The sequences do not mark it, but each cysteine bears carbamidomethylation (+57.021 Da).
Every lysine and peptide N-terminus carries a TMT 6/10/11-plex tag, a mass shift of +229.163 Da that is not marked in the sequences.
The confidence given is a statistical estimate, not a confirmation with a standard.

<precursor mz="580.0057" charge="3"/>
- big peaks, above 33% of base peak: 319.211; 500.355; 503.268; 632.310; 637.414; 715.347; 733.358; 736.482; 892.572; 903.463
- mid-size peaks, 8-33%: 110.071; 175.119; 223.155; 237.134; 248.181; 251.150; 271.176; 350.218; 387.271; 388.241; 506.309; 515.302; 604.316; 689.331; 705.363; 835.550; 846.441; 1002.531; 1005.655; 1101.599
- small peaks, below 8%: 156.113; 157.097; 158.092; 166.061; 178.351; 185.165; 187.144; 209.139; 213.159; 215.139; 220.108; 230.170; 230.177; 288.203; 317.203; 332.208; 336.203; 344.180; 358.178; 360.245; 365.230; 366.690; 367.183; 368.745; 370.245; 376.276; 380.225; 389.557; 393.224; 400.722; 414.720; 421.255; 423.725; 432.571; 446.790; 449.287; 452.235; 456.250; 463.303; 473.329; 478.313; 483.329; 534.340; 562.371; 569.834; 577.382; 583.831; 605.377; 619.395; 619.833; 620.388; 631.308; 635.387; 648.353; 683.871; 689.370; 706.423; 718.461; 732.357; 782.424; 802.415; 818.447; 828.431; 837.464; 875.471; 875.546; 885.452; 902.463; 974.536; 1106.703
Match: SADETIGVVHLVLR
Confidence in the match: firm
Calculated monoisotopic mass: 1736.9988 Da | Error: -2.0 ppm | Matched intensity: 85% | Bonds covered: 13 of 13 | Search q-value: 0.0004 | Taxon: Homo sapiens | Measured neutral mass: 1736.995 Da | Order taken from the database: none
Peaks accounted for:
y1: 175.119
y2: 288.203
y3: 387.271
y4: 500.355
y5: 637.414
y5^2: 319.211
y6: 736.482
y6^2: 368.745
y7: 835.550
y8: 892.572
y8^2: 446.790
y9: 1005.655
y10: 1106.703
b1: 317.203
b2: 388.241
b3: 503.268
b4: 632.310
b5: 733.358
b6: 846.441
b7: 903.463
b8: 1002.531
b9: 1101.599
b10^2: 619.833
y1-NH3: 158.092
y2-NH3: 271.176
y3-NH3: 370.245
y4-NH3: 483.329
y5-NH3: 620.388
y8-NH3: 875.546
b5-H2O: 715.347
b6-H2O: 828.431
b7-H2O: 885.452
a2: 360.245
a4: 604.316
a5: 705.363
a6: 818.447
a7: 875.471
a8: 974.536
int. GV: 157.097
int. LV-CO: 185.165
int. TI-CO: 187.144
int. VH-CO: 209.139
int. LV: 213.159
int. TI: 215.139
int. HL-CO: 223.155
int. VH: 237.134
int. HL: 251.150
int. VVH: 336.203
int. ETI: 344.180
int. VHL: 350.218
int. GVVH: 393.224
int. VVHL: 449.287
int. HLVL: 463.303
imm(H): 110.071
whole tag: 230.170

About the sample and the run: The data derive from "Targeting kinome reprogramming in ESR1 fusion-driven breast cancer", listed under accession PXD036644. Species in the dataset: Homo sapiens and Mus musculus. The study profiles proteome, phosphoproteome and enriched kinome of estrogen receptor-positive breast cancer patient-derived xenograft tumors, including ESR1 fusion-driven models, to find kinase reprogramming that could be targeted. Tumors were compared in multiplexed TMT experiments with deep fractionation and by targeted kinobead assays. Conditions of this sample: material: patient-derived xenograft tumor; clinical group: ER-positive breast cancer; fraction: 05. The proteins had been digested by trypsin. MS2 spectra: HCD, acquired on LTQ Orbitrap.